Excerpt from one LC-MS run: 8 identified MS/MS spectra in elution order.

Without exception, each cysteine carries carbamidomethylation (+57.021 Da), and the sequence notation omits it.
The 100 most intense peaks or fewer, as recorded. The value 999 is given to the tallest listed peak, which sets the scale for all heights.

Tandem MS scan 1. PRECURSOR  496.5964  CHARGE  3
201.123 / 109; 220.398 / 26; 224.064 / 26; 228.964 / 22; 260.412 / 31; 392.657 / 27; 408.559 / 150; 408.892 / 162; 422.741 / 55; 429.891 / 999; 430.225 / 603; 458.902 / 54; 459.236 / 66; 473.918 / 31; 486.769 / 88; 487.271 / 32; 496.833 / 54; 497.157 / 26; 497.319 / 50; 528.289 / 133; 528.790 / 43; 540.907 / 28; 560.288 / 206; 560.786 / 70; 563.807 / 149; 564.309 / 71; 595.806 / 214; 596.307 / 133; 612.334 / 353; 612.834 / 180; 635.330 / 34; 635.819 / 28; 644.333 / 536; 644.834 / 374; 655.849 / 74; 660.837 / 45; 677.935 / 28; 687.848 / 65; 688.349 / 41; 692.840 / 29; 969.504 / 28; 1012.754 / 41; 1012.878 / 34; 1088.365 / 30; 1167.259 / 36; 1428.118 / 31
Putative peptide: LSPAM(+15.99)QGVAARQSR [0.90]
Calculated monoisotopic mass: 1486.7674 Da
Share of listed intensity explained: 83%
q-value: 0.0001
Residues the ladder does not order: G7-R14
Fragment annotation: 201.123 (b2), 422.741 (y8^2), 429.891 (y12^3), 430.225 (y12^3 isotope), 458.902 (y13^3), 459.236 (y13^3 isotope), 486.769 (y9^2), 487.271 (y9^2 isotope), 528.289 (y10-64^2), 528.790 (y10-64^2 isotope), 560.288 (y10^2), 560.786 (y10^2 isotope), 563.807 (y11-64^2), 564.309 (y11-64^2 isotope), 595.806 (y11^2), 596.307 (y11^2 isotope), 612.334 (y12-64^2), 612.834 (y12-64^2 isotope), 635.330 (y12-18^2), 635.819 (y12-17^2), 644.333 (y12^2), 644.834 (y12^2 isotope), 655.849 (y13-64^2), 687.848 (y13^2), 688.349 (y13^2 isotope)

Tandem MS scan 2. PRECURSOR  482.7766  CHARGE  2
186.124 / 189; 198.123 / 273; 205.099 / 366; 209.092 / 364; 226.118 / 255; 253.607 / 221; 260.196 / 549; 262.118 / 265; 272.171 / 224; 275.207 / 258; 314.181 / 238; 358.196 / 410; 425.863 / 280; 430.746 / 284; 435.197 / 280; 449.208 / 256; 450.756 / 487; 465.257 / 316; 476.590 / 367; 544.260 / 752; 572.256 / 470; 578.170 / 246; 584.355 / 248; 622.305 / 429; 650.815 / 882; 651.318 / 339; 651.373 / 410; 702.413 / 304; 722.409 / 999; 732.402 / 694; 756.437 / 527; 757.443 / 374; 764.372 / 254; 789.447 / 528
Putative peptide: NKAYVELK [0.90]
Calculated monoisotopic mass: 963.5389 Da
Share of listed intensity explained: 18%
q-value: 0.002
Residues the ladder does not order: N1-K2, Y4-E6, L7-K8
Fragment annotation: 226.118 (b2-17), 260.196 (y2), 314.181 (b3), 651.373 (y5), 722.409 (y6)

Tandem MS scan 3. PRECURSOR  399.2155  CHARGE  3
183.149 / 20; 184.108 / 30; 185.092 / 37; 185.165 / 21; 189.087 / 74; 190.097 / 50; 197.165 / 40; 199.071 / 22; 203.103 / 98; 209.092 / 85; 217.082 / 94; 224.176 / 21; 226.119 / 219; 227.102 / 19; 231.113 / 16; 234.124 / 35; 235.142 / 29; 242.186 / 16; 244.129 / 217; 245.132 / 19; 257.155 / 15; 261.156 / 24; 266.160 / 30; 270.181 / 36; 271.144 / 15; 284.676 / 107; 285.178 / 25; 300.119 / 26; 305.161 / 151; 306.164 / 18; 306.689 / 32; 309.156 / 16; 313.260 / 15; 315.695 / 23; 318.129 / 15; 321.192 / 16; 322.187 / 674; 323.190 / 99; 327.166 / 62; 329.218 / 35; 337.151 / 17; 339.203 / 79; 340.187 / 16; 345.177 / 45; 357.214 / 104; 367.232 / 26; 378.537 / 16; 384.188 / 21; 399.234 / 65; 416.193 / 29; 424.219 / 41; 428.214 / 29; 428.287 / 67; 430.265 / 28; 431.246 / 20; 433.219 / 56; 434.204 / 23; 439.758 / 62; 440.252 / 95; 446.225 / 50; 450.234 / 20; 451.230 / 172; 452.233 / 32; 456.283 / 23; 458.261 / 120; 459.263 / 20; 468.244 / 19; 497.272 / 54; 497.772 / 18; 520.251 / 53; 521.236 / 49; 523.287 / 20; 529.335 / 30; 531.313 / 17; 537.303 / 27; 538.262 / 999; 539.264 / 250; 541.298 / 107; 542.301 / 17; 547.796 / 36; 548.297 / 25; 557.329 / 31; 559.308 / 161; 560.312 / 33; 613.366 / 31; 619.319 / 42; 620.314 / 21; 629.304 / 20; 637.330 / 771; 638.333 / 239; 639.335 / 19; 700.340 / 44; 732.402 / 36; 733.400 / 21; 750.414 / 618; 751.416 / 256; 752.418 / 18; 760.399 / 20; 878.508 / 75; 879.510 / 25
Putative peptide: TTDKLVSEFR [0.99]
Calculated monoisotopic mass: 1194.6245 Da
Share of listed intensity explained: 82%
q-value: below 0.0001
Residues the ladder does not order: F9-R10
Fragment annotation: 185.092 (b2-18), 189.087 (TD-28 internal), 199.071 (TD-18 internal), 203.103 (b2), 217.082 (TD internal), 226.119 (y3^2), 242.186 (KL internal), 244.129 (DK internal), 245.132 (DK internal isotope), 300.119 (b3-18), 305.161 (y2-17), 306.164 (y2-17 isotope), 318.129 (b3), 322.187 (y2), 323.190 (y2 isotope), 327.166 (TDK-18 internal), 345.177 (TDK internal), 357.214 (DKL internal), 428.214 (b4-18), 428.287 (KLVS internal), 431.246 (y7-17^2), 433.219 (y3-18), 434.204 (y3-17), 439.758 (y7^2), 446.225 (b4), 451.230 (y3), 452.233 (y3 isotope), 456.283 (DKLV internal), 458.261 (TDKL internal), 459.263 (TDKL internal isotope), 497.272 (y8^2), 497.772 (y8^2 isotope), 520.251 (y4-18), 521.236 (y4-17), 531.313 (a5), 538.262 (y4), 539.264 (y4 isotope), 541.298 (b5-18), 542.301 (b5-18 isotope), 547.796 (y9^2), 548.297 (y9^2 isotope), 559.308 (b5), 560.312 (b5 isotope), 619.319 (y5-18), 637.330 (y5), 638.333 (y5 isotope), 639.335 (y5 2nd isotope), 732.402 (y6-18), 733.400 (y6-18 isotope), 750.414 (y6), 751.416 (y6 isotope), 752.418 (y6 2nd isotope), 878.508 (y7), 879.510 (y7 isotope)

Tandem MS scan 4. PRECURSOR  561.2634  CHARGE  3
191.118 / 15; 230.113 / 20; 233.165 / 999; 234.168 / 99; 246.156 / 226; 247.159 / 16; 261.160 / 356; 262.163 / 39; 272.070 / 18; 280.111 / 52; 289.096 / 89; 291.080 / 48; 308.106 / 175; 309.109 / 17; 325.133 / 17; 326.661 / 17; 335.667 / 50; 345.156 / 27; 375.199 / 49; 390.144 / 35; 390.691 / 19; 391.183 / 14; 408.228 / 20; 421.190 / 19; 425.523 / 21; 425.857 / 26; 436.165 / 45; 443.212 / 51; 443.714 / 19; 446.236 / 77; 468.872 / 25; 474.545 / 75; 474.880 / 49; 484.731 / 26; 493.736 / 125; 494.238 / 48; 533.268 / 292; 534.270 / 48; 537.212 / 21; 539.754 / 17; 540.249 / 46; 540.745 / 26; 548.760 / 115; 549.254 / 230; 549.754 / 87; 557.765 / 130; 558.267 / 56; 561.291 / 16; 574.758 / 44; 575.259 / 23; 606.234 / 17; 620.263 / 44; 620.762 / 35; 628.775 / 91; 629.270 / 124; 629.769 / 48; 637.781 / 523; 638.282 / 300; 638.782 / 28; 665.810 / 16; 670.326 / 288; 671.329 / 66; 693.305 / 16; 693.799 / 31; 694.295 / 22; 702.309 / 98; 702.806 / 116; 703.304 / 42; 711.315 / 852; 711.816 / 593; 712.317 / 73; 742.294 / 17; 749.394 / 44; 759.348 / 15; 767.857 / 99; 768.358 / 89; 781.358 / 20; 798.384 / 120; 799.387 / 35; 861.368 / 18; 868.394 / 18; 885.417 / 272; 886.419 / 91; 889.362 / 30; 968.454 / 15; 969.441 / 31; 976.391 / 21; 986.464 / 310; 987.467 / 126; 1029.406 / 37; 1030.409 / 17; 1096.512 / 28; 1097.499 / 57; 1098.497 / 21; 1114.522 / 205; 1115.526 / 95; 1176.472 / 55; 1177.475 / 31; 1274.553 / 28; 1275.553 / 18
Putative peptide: FLFCQTSQHSAEAR [0.99]
Calculated monoisotopic mass: 1680.7678 Da
Share of listed intensity explained: 92%
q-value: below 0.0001
Residues the ladder does not order: A13-R14
Fragment annotation: 230.113 (QT internal), 233.165 (a2), 234.168 (a2 isotope), 246.156 (y2), 247.159 (y2 isotope), 261.160 (b2), 262.163 (b2 isotope), 280.111 (FC-28 internal), 289.096 (CQ internal), 308.106 (FC internal), 309.109 (FC internal isotope), 326.661 (y6-18^2), 335.667 (y6^2), 375.199 (y3), 390.144 (CQT internal), 390.691 (y7-18^2), 391.183 (y7-17^2), 408.228 (b3), 421.190 (LFC internal), 425.523 (y11^3), 425.857 (y11^3 isotope), 436.165 (FCQ internal), 443.212 (y8^2), 443.714 (y8^2 isotope), 446.236 (y4), 474.545 (y12^3), 474.880 (y12^3 isotope), 484.731 (y9-18^2), 493.736 (y9^2), 494.238 (y9^2 isotope), 533.268 (y5), 534.270 (y5 isotope), 537.212 (FCQT internal), 548.760 (y10-18^2), 549.254 (y10-17^2), 549.754 (y10-17^2 isotope), 557.765 (y10^2), 558.267 (y10^2 isotope), 628.775 (y11-18^2), 629.270 (y11-17^2), 629.769 (y11-17^2 isotope), 637.781 (y11^2), 638.282 (y11^2 isotope), 638.782 (y11^2 2nd isotope), 670.326 (y6), 671.329 (y6 isotope), 702.309 (y12-18^2), 702.806 (y12-17^2), 703.304 (y12-17^2 isotope), 711.315 (y12^2), 711.816 (y12^2 isotope), 712.317 (y12^2 2nd isotope), 759.348 (y13-17^2), 767.857 (y13^2), 768.358 (y13^2 isotope), 781.358 (y7-17), 798.384 (y7), 799.387 (y7 isotope), 868.394 (y8-17), 885.417 (y8), 886.419 (y8 isotope), 968.454 (y9-18), 969.441 (y9-17), 986.464 (y9), 987.467 (y9 isotope), 1096.512 (y10-18), 1097.499 (y10-17), 1098.497 (y10-17 isotope), 1114.522 (y10), 1115.526 (y10 isotope), 1274.553 (y11), 1275.553 (y11 isotope)

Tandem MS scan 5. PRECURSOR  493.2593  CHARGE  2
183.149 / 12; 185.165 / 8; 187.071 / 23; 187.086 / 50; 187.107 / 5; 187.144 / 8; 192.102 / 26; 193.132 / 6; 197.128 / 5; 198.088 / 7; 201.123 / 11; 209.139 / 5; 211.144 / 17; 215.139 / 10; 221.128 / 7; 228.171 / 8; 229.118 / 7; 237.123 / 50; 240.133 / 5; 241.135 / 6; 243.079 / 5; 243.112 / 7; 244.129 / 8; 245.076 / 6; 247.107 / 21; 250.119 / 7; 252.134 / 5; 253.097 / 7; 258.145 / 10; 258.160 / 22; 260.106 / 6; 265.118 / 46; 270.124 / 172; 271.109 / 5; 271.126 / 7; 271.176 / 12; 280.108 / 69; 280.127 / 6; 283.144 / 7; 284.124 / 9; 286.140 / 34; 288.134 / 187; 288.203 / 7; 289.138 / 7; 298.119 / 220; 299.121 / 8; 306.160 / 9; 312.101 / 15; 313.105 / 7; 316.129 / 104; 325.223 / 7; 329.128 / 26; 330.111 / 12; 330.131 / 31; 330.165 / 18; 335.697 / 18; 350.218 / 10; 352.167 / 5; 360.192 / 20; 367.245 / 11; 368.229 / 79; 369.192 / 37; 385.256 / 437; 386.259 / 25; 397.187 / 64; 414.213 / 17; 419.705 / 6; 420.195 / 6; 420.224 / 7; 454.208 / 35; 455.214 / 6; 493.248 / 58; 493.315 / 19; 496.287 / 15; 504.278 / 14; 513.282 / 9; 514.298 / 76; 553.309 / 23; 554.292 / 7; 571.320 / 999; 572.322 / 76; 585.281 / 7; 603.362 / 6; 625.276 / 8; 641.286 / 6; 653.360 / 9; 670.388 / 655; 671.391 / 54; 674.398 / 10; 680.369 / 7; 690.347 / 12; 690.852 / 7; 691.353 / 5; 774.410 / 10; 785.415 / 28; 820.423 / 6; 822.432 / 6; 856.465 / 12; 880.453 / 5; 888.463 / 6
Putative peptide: EWVGEPLR [0.99]
Calculated monoisotopic mass: 984.5029 Da
Share of listed intensity explained: 75%
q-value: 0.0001
Residues the ladder does not order: L7-R8
Fragment annotation: 183.149 (PL-28 internal), 187.071 (GE internal), 211.144 (PL internal), 271.176 (y2-17), 284.124 (GEP internal), 286.140 (VGE internal), 288.134 (a2), 288.203 (y2), 289.138 (a2 isotope), 298.119 (b2-18), 299.121 (b2-18 isotope), 316.129 (b2), 335.697 (y6^2), 367.245 (y3-18), 368.229 (y3-17), 385.256 (y3), 386.259 (y3 isotope), 397.187 (b3-18), 420.224 (y7-17^2), 454.208 (b4-18), 455.214 (b4-18 isotope), 496.287 (y4-18), 514.298 (y4), 553.309 (y5-18), 554.292 (y5-17), 571.320 (y5), 572.322 (y5 isotope), 653.360 (y6-17), 670.388 (y6), 671.391 (y6 isotope), 856.465 (y7)

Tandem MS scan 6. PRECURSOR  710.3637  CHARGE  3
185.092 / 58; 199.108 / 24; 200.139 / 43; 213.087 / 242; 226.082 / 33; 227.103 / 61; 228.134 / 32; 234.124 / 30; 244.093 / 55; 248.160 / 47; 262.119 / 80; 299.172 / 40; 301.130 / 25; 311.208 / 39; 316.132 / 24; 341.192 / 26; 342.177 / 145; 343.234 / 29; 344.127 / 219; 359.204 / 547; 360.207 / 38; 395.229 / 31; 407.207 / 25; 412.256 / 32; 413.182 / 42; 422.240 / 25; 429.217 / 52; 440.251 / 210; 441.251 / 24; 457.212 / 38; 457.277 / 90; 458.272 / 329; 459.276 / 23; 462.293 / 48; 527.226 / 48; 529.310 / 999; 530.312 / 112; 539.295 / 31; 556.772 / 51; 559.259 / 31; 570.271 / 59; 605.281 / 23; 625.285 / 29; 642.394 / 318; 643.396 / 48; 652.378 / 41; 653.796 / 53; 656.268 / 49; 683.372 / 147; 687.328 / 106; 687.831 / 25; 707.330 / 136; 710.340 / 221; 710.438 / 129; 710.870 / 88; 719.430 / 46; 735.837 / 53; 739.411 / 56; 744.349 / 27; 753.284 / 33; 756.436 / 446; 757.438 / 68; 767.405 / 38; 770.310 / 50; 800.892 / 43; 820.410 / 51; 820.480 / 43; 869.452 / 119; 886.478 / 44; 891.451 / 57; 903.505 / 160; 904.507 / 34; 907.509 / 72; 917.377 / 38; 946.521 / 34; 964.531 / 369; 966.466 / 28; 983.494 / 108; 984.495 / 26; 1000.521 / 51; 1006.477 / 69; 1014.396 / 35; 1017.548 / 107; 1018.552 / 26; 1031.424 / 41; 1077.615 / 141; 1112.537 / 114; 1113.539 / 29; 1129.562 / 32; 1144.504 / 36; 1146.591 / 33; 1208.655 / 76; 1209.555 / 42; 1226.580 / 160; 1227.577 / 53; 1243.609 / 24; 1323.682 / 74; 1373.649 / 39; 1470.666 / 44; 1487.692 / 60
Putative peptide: KTLNPEWNENFNIAVPSR [0.99]
Calculated monoisotopic mass: 2128.0702 Da
Share of listed intensity explained: 68%
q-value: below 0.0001
Residues the ladder does not order: K1-L3, P5-E6, P16-R18
Fragment annotation: 185.092 (PS internal), 199.108 (PE-28 internal), 200.139 (LN-28 internal), 226.082 (NE-18 internal), 227.103 (PE internal), 228.134 (LN internal), 234.124 (NF-28 internal), 244.093 (NE internal), 262.119 (NF internal), 299.172 (NIA internal), 301.130 (WN internal), 316.132 (EW internal), 341.192 (y3-18), 342.177 (y3-17), 343.234 (b3), 359.204 (y3), 360.207 (y3 isotope), 413.182 (PEW internal), 440.251 (b4-17), 441.251 (b4-17 isotope), 457.277 (b4), 458.272 (y4), 459.276 (y4 isotope), 527.226 (NPEW internal), 529.310 (y5), 530.312 (y5 isotope), 556.772 (b9^2), 605.281 (b10-17^2), 642.394 (y6), 643.396 (y6 isotope), 656.268 (PEWNE internal), 683.372 (b6), 687.328 (b11^2), 687.831 (b11^2 isotope), 735.837 (b12-17^2), 739.411 (y7-17), 744.349 (b12^2), 756.436 (y7), 757.438 (y7 isotope), 770.310 (PEWNEN internal), 800.892 (b13^2), 869.452 (b7), 886.478 (y8-17), 903.505 (y8), 904.507 (y8 isotope), 966.466 (b8-17), 983.494 (b8), 984.495 (b8 isotope), 1000.521 (y9-17), 1017.548 (y9), 1018.552 (y9 isotope), 1112.537 (b9), 1113.539 (b9 isotope), 1129.562 (y10-17), 1146.591 (y10), 1209.555 (b10-17), 1226.580 (b10), 1227.577 (b10 isotope), 1243.609 (y11-17), 1373.649 (b11), 1470.666 (b12-17), 1487.692 (b12)

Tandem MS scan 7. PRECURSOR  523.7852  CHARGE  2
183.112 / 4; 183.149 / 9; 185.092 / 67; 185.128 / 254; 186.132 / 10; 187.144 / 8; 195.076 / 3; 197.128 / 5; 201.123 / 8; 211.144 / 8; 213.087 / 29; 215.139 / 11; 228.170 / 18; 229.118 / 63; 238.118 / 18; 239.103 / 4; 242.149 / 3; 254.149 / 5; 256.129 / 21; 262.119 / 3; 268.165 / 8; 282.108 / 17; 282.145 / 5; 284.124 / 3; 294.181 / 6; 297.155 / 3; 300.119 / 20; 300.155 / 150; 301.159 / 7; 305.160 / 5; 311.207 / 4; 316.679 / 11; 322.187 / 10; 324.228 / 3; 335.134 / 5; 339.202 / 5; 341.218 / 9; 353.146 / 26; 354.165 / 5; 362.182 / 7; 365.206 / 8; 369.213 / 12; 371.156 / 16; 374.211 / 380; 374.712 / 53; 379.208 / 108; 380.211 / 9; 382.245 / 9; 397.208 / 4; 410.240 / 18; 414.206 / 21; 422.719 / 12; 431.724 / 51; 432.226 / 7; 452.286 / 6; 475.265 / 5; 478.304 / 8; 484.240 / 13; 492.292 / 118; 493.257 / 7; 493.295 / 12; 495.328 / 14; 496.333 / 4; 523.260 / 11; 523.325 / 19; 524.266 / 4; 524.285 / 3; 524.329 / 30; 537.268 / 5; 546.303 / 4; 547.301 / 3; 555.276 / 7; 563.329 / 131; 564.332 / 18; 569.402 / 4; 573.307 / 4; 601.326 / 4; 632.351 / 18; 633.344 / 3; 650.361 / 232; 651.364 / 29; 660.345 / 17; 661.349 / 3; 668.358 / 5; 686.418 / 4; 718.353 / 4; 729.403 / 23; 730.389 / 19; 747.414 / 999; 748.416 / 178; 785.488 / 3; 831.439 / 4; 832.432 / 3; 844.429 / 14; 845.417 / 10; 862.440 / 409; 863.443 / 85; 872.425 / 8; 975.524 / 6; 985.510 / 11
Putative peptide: ALDPSALGFR [0.99]
Calculated monoisotopic mass: 1045.5556 Da
Share of listed intensity explained: 90%
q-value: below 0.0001
Residues the ladder does not order: F9-R10
Fragment annotation: 185.092 (PS internal), 185.128 (b2), 186.132 (b2 isotope), 201.123 (LD-28 internal), 213.087 (DP internal), 229.118 (LD internal), 238.118 (PSA-18 internal), 242.149 (ALG internal), 256.129 (PSA internal), 282.108 (DPS-18 internal), 282.145 (b3-18), 300.119 (DPS internal), 300.155 (b3), 301.159 (b3 isotope), 305.160 (y2-17), 316.679 (y6-18^2), 322.187 (y2), 362.182 (y3-17), 365.206 (y7-18^2), 369.213 (a4), 371.156 (DPSA internal), 374.211 (y7^2), 374.712 (y7^2 isotope), 379.208 (y3), 380.211 (y3 isotope), 397.208 (b4), 422.719 (y8-18^2), 431.724 (y8^2), 432.226 (y8^2 isotope), 475.265 (y4-17), 484.240 (b5), 492.292 (y4), 493.295 (y4 isotope), 537.268 (b6-18), 546.303 (y5-17), 555.276 (b6), 563.329 (y5), 564.332 (y5 isotope), 632.351 (y6-18), 650.361 (y6), 651.364 (y6 isotope), 668.358 (b7), 729.403 (y7-18), 730.389 (y7-17), 747.414 (y7), 748.416 (y7 isotope), 844.429 (y8-18), 845.417 (y8-17), 862.440 (y8), 863.443 (y8 isotope), 975.524 (y9)

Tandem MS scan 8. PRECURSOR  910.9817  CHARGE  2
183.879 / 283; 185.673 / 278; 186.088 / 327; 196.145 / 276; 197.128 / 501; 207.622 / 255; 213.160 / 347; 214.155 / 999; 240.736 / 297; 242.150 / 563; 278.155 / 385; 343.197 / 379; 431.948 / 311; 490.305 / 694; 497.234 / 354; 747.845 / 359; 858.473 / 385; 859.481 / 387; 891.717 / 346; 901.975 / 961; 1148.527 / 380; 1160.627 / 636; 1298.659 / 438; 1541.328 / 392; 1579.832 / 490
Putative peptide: QLTGGGFTQEQAIIVMK [0.90]
Calculated monoisotopic mass: 1819.9502 Da
Share of listed intensity explained: 53%
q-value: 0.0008
Residues the ladder does not order: Q1-L2, G4-F7, T8-I13, I14-V15, M16-K17
Fragment annotation: 213.160 (IV internal), 214.155 (a2), 242.150 (b2), 278.155 (y2), 343.197 (b3), 490.305 (y4), 497.234 (b6-17), 901.975 (precursor-18^2), 1160.627 (y10), 1579.832 (y15)

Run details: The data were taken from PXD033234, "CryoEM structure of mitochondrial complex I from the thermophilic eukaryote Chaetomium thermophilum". Material from Thermochaetoides thermophila was analysed. Purified complex I reduced with TCEP, alkylated with IAA, digested on S-Trap, C18 desalted; nanoLC on 50 cm C18 column, 45 min gradient, Orbitrap Fusion Lumos data-dependent HCD. Sample conditions: material: purified mitochondrial complex I. The protein sample was treated with trypsin for digestion. MS instrument: Orbitrap Fusion Lumos | fragmentation: HCD.